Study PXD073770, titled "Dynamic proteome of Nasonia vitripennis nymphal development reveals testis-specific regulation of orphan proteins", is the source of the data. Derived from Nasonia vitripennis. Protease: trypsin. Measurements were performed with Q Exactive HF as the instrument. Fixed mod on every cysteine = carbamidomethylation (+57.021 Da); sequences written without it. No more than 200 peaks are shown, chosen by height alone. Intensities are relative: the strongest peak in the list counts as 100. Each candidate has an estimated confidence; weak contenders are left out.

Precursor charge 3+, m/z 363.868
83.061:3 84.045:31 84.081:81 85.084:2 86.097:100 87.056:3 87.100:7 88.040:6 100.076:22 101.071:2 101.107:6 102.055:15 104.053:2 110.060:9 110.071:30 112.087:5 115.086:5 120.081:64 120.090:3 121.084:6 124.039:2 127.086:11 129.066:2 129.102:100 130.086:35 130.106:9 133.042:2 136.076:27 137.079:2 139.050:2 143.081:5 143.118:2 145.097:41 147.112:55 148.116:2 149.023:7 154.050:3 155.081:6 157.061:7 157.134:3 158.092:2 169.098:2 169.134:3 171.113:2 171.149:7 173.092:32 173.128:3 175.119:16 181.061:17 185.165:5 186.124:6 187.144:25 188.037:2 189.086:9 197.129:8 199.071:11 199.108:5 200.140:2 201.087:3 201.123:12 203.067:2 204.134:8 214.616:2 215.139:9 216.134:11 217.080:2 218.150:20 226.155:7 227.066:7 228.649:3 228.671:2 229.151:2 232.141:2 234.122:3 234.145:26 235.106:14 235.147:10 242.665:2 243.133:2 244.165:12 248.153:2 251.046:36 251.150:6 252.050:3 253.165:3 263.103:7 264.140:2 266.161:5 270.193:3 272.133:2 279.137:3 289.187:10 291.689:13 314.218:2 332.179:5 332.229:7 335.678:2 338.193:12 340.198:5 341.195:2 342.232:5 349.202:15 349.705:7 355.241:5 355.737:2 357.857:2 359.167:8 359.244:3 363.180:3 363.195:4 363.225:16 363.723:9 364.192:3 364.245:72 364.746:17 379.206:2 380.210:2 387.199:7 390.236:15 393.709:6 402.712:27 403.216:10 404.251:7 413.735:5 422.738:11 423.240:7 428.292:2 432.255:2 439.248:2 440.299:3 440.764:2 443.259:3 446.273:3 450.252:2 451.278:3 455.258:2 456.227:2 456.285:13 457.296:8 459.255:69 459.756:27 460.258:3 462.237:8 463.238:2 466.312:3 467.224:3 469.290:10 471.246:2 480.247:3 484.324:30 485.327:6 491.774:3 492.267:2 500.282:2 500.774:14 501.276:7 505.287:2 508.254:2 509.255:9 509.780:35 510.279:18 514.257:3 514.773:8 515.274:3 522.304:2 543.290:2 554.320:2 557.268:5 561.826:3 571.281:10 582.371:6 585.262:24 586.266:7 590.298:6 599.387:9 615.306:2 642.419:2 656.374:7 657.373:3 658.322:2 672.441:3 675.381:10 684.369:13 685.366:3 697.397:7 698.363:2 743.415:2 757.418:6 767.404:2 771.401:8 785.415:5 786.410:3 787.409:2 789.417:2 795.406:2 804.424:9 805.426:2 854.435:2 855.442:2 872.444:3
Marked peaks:
ion	m/z
immonium L/I	86.097
y_1-H2O	129.102
immonium K-NH3	84.081
y_8^2	459.255
y_1	147.112
a_2	145.097
y_9^2	509.780
y_1-NH3	130.086
b_2	173.092
immonium E-H2O	84.045
y_7^2	402.712
y_8^2+i	459.756
y_2	234.145
y_9^2+i	510.279
immonium E	102.055
y_9-H2O^2	500.774
y_6^2	338.193
y_2-H2O	216.134
y_7^2+i	403.216
y_6	675.381
y_2+i	235.147
y_7	804.424
y_1-H2O+i	130.106
y_9-H2O^2+i	501.276
immonium L/I+i	87.100
y_4	404.251
immonium K	101.107
y_7-H2O^2	393.709
immonium D	88.040
b_2-H2O	155.081
immonium R-NH3	112.087
y_8^2+2i	460.258
immonium K-NH3+i	85.084
y_7+i	805.426
internal-TIER	500.282
y_1+i	148.116
y_8-H2O^2	450.252
Peptide: ATIERDGISK
How sure: 0.99
Next best: none
Modifications: none
Molecular formula: C45H80N14O17
Explained intensity: 43%
Cleavages seen: 7 of 9
From protein: Aconitate hydratase, mitochondrial (A0A7M7IW42)
Location: 431-440
Organism: Nasonia vitripennis